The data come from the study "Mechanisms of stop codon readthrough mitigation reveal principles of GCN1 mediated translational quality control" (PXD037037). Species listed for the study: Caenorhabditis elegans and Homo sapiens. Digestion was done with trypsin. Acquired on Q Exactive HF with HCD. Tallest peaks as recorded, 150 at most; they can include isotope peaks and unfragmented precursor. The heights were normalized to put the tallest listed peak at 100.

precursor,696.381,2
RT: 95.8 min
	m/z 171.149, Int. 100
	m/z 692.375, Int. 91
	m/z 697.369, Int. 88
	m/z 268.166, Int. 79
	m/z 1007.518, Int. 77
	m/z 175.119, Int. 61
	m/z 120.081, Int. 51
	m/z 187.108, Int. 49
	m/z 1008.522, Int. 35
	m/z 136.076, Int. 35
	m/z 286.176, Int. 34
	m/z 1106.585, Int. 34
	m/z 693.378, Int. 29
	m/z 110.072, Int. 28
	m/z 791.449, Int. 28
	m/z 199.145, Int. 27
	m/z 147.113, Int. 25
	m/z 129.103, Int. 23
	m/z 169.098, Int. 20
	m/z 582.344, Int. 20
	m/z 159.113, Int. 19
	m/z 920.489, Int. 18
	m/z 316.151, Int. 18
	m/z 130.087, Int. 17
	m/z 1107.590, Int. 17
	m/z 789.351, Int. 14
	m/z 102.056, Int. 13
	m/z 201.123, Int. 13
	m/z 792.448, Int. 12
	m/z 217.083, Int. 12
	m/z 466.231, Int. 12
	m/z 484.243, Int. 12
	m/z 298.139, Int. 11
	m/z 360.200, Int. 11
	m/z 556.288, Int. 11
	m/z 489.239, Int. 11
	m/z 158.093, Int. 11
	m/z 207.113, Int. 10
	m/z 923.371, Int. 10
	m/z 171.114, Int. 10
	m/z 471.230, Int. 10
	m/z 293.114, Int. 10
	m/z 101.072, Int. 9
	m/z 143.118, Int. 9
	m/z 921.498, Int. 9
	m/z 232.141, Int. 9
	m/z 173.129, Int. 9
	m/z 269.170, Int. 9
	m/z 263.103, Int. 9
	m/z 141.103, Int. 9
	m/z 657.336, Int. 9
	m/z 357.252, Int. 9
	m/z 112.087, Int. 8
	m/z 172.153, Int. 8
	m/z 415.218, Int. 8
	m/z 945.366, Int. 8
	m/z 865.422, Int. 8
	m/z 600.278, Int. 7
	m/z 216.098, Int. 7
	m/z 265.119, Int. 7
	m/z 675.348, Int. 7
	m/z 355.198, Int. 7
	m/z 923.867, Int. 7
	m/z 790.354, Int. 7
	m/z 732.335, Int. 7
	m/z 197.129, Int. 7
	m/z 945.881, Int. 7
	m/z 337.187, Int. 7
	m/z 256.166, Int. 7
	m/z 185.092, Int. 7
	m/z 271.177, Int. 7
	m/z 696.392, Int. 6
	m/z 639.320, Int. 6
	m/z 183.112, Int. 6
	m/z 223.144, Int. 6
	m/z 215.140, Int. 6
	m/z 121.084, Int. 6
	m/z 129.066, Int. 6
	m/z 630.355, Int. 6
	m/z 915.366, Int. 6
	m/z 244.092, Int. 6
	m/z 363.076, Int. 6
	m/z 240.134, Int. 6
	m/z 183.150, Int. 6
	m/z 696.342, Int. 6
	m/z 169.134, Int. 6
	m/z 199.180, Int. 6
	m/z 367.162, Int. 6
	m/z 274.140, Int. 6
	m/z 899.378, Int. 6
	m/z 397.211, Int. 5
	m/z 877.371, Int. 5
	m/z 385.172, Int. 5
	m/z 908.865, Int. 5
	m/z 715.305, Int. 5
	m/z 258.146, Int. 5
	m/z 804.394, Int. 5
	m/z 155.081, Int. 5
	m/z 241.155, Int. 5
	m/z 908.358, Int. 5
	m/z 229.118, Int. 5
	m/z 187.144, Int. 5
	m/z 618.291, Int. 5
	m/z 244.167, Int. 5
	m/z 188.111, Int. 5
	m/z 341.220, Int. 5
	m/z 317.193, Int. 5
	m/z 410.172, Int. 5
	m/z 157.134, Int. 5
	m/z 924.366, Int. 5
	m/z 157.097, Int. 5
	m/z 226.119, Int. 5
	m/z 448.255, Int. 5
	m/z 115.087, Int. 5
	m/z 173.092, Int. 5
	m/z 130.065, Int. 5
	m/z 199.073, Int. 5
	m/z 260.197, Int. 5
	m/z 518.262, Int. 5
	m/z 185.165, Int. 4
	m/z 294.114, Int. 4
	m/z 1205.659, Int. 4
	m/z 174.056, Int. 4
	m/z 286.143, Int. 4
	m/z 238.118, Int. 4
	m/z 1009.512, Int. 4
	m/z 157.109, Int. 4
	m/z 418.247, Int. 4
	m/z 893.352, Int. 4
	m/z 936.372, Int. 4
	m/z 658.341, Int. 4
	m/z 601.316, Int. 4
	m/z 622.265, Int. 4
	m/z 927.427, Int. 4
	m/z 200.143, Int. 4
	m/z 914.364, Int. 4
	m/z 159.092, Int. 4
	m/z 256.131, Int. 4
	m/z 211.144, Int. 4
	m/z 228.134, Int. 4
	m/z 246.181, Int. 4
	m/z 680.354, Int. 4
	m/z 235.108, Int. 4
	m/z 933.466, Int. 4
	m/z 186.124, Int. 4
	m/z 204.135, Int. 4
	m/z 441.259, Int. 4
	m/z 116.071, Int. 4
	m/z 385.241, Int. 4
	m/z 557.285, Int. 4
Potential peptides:
1. VSVVSEVPFSK(cm)R, 0.75
2. none of these, 0.25
Precursor neutral mass: 1390.747 Da
Annotated peaks: y1 (175.12) | y3 (448.26) | y5 (692.38) | y6 (791.45) | y7 (920.49) | y8 (1007.52) | y9 (1106.59) | y10 (1205.66) | b2 (187.11) | b3 (286.18) | b4 (385.24) | b6 (601.32) | y1-H2O (157.11) | y1-NH3 (158.09) | y5-NH3 (675.35) | b2-H2O (169.10) | b3-H2O (268.17) | a2 (159.11) | a4 (357.25) | VP-CO internal (169.13) | VV-CO internal (171.15) | VP internal (197.13) | SE-H2O internal (199.07) | VV internal (199.15) | EV-CO internal (201.12) | FS-CO internal (207.11) | SE internal (217.08) | EV internal (229.12) | FS internal (235.11) | SK(cm)-H2O internal (256.13) | SK(cm) internal (274.14) | VSE-H2O internal (298.14) | VSE internal (316.15) | VVSE internal (415.22) | PFSK(cm) internal (518.26) | immonium E (102.06) | immonium R-NH3 (112.09) | immonium F (120.08) | immonium F 13C (121.08) | VV-CO internal 13C (172.15) | b2 13C (188.11) | b3-H2O 13C (269.17) | y5 13C (693.38) | y6 13C (792.45) | y7 13C (921.50) | y8 13C (1008.52) | y9 13C (1107.59)